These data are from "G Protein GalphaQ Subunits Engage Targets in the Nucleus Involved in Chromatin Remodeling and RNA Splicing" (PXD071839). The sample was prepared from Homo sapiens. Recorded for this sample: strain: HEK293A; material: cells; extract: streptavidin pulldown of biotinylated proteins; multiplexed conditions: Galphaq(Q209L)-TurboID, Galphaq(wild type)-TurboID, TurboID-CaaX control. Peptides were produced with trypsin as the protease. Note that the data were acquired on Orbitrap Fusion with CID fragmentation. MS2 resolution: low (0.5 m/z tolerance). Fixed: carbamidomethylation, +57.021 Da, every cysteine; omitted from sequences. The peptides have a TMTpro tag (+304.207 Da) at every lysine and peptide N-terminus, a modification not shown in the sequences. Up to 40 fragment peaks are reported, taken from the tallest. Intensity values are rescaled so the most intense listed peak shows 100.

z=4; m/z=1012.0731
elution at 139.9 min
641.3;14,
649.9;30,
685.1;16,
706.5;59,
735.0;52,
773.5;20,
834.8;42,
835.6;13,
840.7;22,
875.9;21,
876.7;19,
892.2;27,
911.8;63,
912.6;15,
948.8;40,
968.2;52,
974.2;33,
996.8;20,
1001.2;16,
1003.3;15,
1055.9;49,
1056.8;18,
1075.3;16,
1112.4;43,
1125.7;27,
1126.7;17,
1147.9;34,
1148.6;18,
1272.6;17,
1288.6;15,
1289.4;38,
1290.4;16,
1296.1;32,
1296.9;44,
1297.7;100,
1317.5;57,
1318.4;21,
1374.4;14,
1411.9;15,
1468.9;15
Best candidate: KTPESFLGPNAALVDLDSLVSRPGPTPPGAK with an M+1 precursor (prob. 0.70); KTPESFLGPN[Deamidated]AALVDLDSLVSRPGPTPPGAK (prob. 0.10)
Deamidation and a 13C precursor both add about 1 Da.
Precursor neutral mass: 4044.263 Da (M+1 peak)
Peak annotations (first sequence):
* 773.5 = y5
* 1125.7 = y9
* 685.1 = y11++
* 834.8 = y14++
* 892.2 = y15++
* 948.8 = y16++
* 1055.9 = y18++
* 1112.4 = y19++
* 1147.9 = y20++
* 1288.6 = y23++
* 1317.5 = y24++
* 649.9 = b6++
* 1411.9 = b7
* 706.5 = b7++
* 1468.9 = b8
* 735.0 = b8++
* 840.7 = b10++
* 875.9 = b11++
* 911.8 = b12++
* 968.2 = b13++
* 1075.3 = b15++
* 1289.4 = b19++
* 974.2 = b22+++
* 1126.7 = y9 isotope